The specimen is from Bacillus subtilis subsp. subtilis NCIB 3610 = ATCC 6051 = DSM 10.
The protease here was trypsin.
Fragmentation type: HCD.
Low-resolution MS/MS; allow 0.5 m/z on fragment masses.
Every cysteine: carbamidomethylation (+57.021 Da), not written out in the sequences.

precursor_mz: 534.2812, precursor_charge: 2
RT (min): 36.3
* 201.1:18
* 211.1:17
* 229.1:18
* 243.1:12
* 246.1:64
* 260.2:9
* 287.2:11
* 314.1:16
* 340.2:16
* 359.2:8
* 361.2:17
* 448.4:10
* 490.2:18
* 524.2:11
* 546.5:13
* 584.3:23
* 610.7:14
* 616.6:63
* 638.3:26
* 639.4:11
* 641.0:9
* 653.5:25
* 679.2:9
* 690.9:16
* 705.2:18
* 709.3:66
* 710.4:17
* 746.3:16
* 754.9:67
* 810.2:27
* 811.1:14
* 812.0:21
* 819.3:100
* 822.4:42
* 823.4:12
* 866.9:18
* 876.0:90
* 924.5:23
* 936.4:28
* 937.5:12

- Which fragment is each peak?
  {"260.2": "y2 +LK", "361.2": "y3 +T", "524.2": "y4 +Y", "638.3": "y5 +N", "709.3": "y6 +A", "822.4": "y7 +I", "936.4": "y8 +N", "246.1": "b2 +MN", "359.2": "b3 +I", "243.1": "y2-NH3", "639.4": "y5 13C", "710.4": "y6 13C", "823.4": "y7 13C", "937.5": "y8 13C"}

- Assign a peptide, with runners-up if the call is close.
  MNIANYTLK, probability 99%

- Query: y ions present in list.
  y2, y3, y4, y5, y6, y7 and y8.

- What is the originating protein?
  Probable peptide export ATP-binding protein YydI (yydI, Q45593), residues 1 to 9.